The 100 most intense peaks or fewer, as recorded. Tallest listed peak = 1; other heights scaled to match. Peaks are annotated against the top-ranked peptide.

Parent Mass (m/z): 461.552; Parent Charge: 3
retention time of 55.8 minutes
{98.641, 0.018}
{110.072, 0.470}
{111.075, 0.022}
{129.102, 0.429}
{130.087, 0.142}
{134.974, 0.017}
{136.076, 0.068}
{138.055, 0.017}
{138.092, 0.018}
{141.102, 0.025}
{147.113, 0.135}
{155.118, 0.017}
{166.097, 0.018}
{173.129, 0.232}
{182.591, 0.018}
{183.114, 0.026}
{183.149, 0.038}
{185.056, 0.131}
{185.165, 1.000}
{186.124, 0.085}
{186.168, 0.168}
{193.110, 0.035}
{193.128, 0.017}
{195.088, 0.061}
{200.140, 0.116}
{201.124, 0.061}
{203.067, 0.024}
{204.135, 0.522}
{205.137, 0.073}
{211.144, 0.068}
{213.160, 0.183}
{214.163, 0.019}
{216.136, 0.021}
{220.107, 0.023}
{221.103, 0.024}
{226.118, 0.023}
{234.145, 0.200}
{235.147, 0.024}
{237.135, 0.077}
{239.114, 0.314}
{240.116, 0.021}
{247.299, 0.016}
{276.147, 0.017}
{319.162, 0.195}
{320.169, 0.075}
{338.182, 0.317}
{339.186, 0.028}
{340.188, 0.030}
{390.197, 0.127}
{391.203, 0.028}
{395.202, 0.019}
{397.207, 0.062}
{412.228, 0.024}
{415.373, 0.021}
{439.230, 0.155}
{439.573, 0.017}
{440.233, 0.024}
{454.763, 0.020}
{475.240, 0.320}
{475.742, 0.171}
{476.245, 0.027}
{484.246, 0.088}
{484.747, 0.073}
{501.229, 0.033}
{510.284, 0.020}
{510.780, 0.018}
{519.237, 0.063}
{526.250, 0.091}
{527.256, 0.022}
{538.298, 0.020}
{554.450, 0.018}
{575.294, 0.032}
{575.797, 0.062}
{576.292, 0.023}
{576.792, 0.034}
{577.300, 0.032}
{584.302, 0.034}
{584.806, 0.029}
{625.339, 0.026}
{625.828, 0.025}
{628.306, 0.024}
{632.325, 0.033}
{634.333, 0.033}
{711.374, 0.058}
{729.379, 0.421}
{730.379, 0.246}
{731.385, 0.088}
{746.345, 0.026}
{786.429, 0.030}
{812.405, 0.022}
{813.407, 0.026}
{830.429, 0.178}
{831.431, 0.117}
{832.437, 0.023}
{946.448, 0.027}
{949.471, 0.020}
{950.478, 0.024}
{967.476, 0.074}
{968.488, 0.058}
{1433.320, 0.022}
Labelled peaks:
y1 +K 147.11
y2 +S 234.15
y3 +Y 397.21
y4 +I 510.28
y7 2+ +RLE 454.76
y9 2+ +DE 576.79
y1-H2O 129.10
y1-NH3 130.09
y2-H2O 216.14
a2 203.07
immonium Y 136.08
y2 iso1 235.15
Possible peptides:
  DDDERLEIYSK, 90%
Modifications: none | Elemental formula: C58H91N15O24 | Intensity explained: 13% | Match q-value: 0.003

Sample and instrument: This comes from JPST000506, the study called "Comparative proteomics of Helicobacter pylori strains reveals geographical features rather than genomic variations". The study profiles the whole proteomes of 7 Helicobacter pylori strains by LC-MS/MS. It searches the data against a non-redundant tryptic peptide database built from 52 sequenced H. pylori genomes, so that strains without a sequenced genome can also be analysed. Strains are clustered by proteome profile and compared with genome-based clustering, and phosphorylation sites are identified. Experimental condition: organism: Helicobacter pylori. Peptides were generated by digestion with trypsin.